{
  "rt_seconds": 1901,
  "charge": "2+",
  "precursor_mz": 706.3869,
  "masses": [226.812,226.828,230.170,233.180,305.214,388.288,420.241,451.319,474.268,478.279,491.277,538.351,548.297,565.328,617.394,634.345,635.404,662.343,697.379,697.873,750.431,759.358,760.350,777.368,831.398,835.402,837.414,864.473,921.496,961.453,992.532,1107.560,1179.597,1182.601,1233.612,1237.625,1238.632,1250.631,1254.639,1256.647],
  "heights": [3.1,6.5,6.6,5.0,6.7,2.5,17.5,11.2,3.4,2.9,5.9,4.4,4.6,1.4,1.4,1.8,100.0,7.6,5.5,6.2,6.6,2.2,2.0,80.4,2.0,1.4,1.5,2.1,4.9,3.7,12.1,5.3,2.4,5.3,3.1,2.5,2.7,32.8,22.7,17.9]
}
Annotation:
intact tag 305.21
b1 420.24
y1 451.32
b2 491.28
y2 538.35
b3 548.30
y3-H2O 617.39
a4 634.35
y3 635.40
b4 662.34
p-H2O^2 697.38
p-NH3^2 697.87
y4 750.43
b5-H2O 759.36
b5 777.37
y5 864.47
y6 921.50
b7 961.45
y7 992.53
ID: (+304.21)-DAGNDPSK(+304.21)
Estimated confidence: very high, 99%
Alternative assignments: none
Modified residues: a TMTpro tag on the N-terminus and a TMTpro tag on K8 | Chemical formula: C47[13C]14H100N12[15N]4O21 | Mass error: -0.5 ppm | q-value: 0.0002 | Source protein: Dienelactone hydrolase family protein (Bd0982, Q6MP81) | Neutral mass: 1410.759 Da | Order not fixed by the main ion series: none

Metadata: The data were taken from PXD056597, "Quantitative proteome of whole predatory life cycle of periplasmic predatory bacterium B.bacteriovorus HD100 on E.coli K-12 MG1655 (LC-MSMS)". The sample material stems from Bdellovibrio bacteriovorus HD100. Sample details: strain: HD100 and K-12 MG1655; material: cell pellet; genotype: wild type; medium: Ca/HEPES buffer. The enzyme used for digestion was trypsin. Tandem mass spectra were obtained on Orbitrap Fusion Lumos.